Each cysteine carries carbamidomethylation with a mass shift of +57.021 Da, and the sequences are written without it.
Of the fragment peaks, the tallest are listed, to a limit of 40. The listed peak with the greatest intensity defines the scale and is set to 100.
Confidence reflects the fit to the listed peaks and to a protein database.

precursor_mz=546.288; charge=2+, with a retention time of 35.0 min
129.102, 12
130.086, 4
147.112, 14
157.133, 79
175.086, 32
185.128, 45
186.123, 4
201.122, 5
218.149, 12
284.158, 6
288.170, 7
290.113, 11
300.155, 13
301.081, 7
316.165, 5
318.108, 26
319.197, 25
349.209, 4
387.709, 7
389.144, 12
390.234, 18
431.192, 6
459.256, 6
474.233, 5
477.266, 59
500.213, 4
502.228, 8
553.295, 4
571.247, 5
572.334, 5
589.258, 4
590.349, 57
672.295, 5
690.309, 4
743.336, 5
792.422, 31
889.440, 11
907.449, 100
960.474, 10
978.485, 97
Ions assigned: 147.112 = y1, 218.149 = y2, 319.197 = y3, 390.234 = y4, 477.266 = y5, 590.349 = y6, 792.422 = y7, 907.449 = y8, 978.485 = y9, 185.128 = b2, 300.155 = b3, 502.228 = b4, 129.102 = y1-H2O, 130.086 = y1-NH3, 201.122 = y2-NH3, 459.256 = y5-H2O, 572.334 = y6-H2O, 387.709 = y7-H2O(2+), 889.440 = y8-H2O, 960.474 = y9-H2O, 157.133 = a2, 474.233 = a4, 288.170 = int(W(+15.99)L-CO), 290.113 = int(DW(+15.99)-CO), 316.165 = int(W(+15.99)L), 318.108 = int(DW(+15.99)), 389.144 = int(ADW(+15.99)), 431.192 = int(DW(+15.99)L)
Top hit: IADW(+15.99)LSATAK, fairly high
Formula: C49H78N12O16
Calculated monoisotopic mass: 1090.5659 Da
Intensity explained: 89%
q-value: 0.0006
Protein's organism: Flavobacterium johnsoniae
Precursor neutral mass: 1090.561 Da
Order taken from the database: none

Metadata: Origin (species): Flavobacterium johnsoniae UW101. The sample: strain: UW101; extract: SDS-PAGE gel bands, trypsin digest. The proteins had been digested by trypsin. Acquisition was done on Orbitrap Fusion Lumos.